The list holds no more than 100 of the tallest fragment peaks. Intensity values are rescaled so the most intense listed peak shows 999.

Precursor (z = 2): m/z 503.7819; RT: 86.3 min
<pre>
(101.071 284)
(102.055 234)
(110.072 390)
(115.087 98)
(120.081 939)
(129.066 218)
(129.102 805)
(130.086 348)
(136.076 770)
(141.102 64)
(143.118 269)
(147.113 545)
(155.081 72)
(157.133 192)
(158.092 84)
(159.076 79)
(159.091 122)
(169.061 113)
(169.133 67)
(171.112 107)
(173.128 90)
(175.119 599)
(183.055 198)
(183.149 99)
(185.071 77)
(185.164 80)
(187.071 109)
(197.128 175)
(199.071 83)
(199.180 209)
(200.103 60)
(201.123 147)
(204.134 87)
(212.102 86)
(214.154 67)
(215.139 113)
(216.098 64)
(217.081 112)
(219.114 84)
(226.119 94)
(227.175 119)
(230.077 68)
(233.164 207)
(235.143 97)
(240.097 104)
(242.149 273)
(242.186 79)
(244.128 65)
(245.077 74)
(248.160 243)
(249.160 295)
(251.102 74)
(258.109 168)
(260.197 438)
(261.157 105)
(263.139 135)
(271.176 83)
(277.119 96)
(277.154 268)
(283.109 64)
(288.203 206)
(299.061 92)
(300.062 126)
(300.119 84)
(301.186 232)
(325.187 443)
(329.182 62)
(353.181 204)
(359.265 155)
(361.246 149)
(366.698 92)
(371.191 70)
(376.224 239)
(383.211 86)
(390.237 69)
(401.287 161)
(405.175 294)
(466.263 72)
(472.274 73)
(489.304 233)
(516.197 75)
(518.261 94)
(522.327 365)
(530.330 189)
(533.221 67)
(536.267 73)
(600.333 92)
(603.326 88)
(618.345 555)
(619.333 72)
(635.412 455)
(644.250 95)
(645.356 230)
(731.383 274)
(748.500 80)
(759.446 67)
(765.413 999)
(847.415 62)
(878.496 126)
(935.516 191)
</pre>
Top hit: AGLFEQITK
Chance of being right: 99%
Formula: C46H75N11O14
Calculated mass: 1005.5495 Da
Explained intensity: 38%
Backbone bonds with an ion: 8 of 8
Species: Mus musculus
Order not fixed by the main ion series: none
Ions assigned:
101.07 → a2
102.06 → imm E
120.08 → imm F
129.07 → b2
129.10 → y1-H2O
130.09 → y1-NH3
147.11 → y1
214.15 → a3
242.15 → b3
248.16 → y2
353.18 → internal EQI-H2O
361.25 → y3
371.19 → internal EQI
383.21 → y6²⁺
405.18 → internal FEQ
472.27 → y4-NH3
489.30 → y4
518.26 → b5
600.33 → y5-H2O
618.35 → y5
765.41 → y6
878.50 → y7
935.52 → y8

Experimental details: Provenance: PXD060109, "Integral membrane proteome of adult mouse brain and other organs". Taxonomy: Mus musculus. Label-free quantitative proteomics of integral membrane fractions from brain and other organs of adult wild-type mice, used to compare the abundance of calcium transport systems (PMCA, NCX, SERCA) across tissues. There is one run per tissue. The protease here was trypsin.